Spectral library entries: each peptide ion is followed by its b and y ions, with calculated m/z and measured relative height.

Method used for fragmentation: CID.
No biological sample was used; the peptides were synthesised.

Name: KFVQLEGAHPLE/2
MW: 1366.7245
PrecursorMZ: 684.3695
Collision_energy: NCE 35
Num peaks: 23
261.145 30 y2
276.171 30 b2
358.197 390 y3
375.239 50 b3
495.256 50 y4
497.254 20 y9^2
503.298 10 b4
505.775 180 b9^2
554.301 110 b10^2
566.293 10 y5
610.843 599 b11^2
616.382 50 b5
620.322 50 y11^2
623.315 180 y6
745.424 110 b6
752.357 120 y7
802.446 20 b7
865.441 150 y8
873.483 150 b8
993.500 150 y9
1010.542 999 b9
1092.568 190 y10
1239.637 190 y11

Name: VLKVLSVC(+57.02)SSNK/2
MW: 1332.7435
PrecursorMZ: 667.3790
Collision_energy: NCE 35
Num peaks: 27
213.160 20 b2
261.156 20 y2
341.255 130 b3
348.188 30 y3
370.257 10 b7^2
435.220 60 y4
440.323 460 b4
450.273 50 b8^2
493.789 20 b9^2
497.255 10 y9^2
537.305 40 b10^2
553.407 300 b5
561.303 999 y10^2
594.326 20 b11^2
595.250 250 y5
617.845 200 y11^2
640.439 140 b6
694.319 160 y6
739.508 140 b7
781.351 639 y7
894.435 999 y8
899.538 50 b8
986.570 40 b9
993.503 759 y9
1073.602 80 b10
1121.598 140 y10
1187.645 80 b11

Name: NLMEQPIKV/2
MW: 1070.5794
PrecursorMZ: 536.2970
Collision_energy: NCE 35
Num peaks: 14
228.134 240 b2
246.181 310 y2
359.265 170 y3
422.733 40 y7^2
456.318 270 y4
477.758 110 b8^2
479.276 70 y8^2
488.217 90 b4
584.377 80 y5
616.276 230 b5
713.419 400 y6
826.413 669 b7
844.460 999 y7
954.508 60 b8

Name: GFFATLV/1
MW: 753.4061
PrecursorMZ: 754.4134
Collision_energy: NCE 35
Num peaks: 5
352.166 10 b3
423.203 30 b4
524.250 120 b5
550.324 30 y5
637.334 999 b6

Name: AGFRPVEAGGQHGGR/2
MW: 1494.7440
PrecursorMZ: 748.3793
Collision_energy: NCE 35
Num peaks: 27
276.134 20 b3
289.162 40 y3
426.221 50 y4
432.235 270 b4
471.743 10 b10^2
532.765 40 y11^2
554.279 10 y5
604.302 90 b12^2
610.816 40 y12^2
611.301 70 y6
628.357 50 b6
632.813 90 b13^2
661.323 130 b14^2
668.322 120 y7
684.350 60 y13^2
712.861 30 y14^2
739.359 999 y8
757.399 210 b7
828.436 40 b8
868.402 100 y9
885.458 30 b9
942.479 40 b10
967.470 40 y10
1064.523 859 y11
1070.538 160 b11
1207.597 50 b12
1321.640 60 b14

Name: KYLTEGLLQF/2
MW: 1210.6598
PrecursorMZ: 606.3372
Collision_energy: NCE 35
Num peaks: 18
292.166 20 b2
294.145 320 y2
403.226 40 b7^2
405.250 310 b3
407.229 240 y3
459.768 230 b8^2
506.297 250 b4
520.313 40 y4
523.798 799 b9^2
577.334 210 y5
635.340 300 b5
692.361 60 b6
706.377 120 y6
805.445 649 b7
807.425 320 y7
918.529 999 b8
920.509 60 y8
1046.588 569 b9

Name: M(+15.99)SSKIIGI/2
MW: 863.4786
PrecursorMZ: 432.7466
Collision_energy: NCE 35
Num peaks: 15
132.102 60 y1
189.123 529 y2
235.075 270 b2
302.207 200 y3
322.107 30 b3
338.689 40 b6^2
367.199 90 b7^2
415.292 160 y4
450.202 50 b4
543.386 80 y5
563.286 290 b5
630.419 819 y6
676.370 999 b6
717.451 20 y7
733.391 330 b7

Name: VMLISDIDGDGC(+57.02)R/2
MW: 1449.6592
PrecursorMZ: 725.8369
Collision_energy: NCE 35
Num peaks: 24
231.116 120 b2
335.150 20 y2
344.200 230 b3
392.171 110 y3
457.284 170 b4
507.198 40 y4
544.316 80 b5
554.240 60 y10^2
564.219 290 y5
610.782 280 y11^2
659.343 200 b6
676.303 80 y12^2
679.246 440 y6
772.427 180 b7
792.331 200 y7
887.454 170 b8
907.357 330 y8
944.476 30 b9
994.389 999 y9
1059.503 90 b10
1107.474 330 y10
1116.524 10 b11
1220.558 200 y11
1276.555 50 b12

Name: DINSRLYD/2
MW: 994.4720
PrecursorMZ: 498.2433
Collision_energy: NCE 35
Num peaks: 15
229.118 290 b2
297.108 350 y2
343.161 70 b3
350.193 50 b6^2
384.188 90 y6^2
410.192 130 y3
430.193 40 b4
431.725 899 b7^2
440.730 40 y7^2
566.293 50 y4
586.294 150 b5
653.325 170 y5
699.378 569 b6
767.368 999 y6
862.442 440 b7

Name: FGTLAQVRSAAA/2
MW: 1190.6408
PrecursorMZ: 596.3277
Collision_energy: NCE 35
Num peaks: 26
205.097 33 b2
287.669 133 y6^2
306.145 166 b3
319.161 67 y4
387.217 33 y8^2
419.229 100 b4
437.251 50 b8^2
443.759 100 y9^2
475.262 782 y5
480.767 67 b9^2
490.266 216 b5
494.283 216 y10^2
516.285 716 b10^2
522.793 50 y11^2
551.804 982 b11^2
574.331 516 y6
618.325 133 b6
702.389 866 y7
717.393 216 b7
773.426 999 y8
873.494 266 b8
886.510 233 y9
960.526 67 b9
987.558 50 y10
1031.563 333 b10
1044.580 33 y11

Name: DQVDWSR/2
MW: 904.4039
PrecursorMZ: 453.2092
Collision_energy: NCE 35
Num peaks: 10
175.119 30 y1
244.093 629 b2
262.151 80 y2
343.161 250 b3
395.696 40 y6^2
448.230 130 y3
563.257 749 y4
644.267 50 b5
662.326 999 y5
731.299 20 b6

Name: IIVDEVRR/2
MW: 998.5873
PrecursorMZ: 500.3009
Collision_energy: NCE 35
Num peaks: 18
175.119 390 y1
227.175 350 b2
280.169 999 y4^2
326.244 40 b3
331.220 70 y2
337.683 120 y5^2
387.217 420 y6^2
413.245 70 b7^2
430.288 290 y3
441.271 150 b4
443.759 360 y7^2
559.331 390 y4
570.313 50 b5
669.382 30 b6
674.358 160 y5
773.426 260 y6
825.483 639 b7
886.510 20 y7

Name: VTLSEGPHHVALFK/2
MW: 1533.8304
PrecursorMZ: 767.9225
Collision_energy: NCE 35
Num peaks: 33
294.181 170 y2
401.239 30 b4
407.265 110 y3
426.248 30 y7^2
474.774 30 y8^2
478.302 270 y4
479.741 50 b9^2
503.285 150 y9^2
529.275 30 b10^2
530.282 40 b5
564.793 210 b11^2
567.806 70 y10^2
577.371 170 y5
587.304 40 b6
611.322 470 y11^2
621.336 340 b12^2
667.864 519 y12^2
684.356 10 b7
694.870 340 b13^2
714.430 330 y6
718.388 280 y13^2
821.415 150 b8
851.489 80 y7
948.541 470 y8
958.474 230 b9
1005.563 999 y9
1057.542 360 b10
1128.580 300 b11
1134.605 210 y10
1221.637 260 y11
1241.664 519 b12
1334.722 80 y12
1388.732 220 b13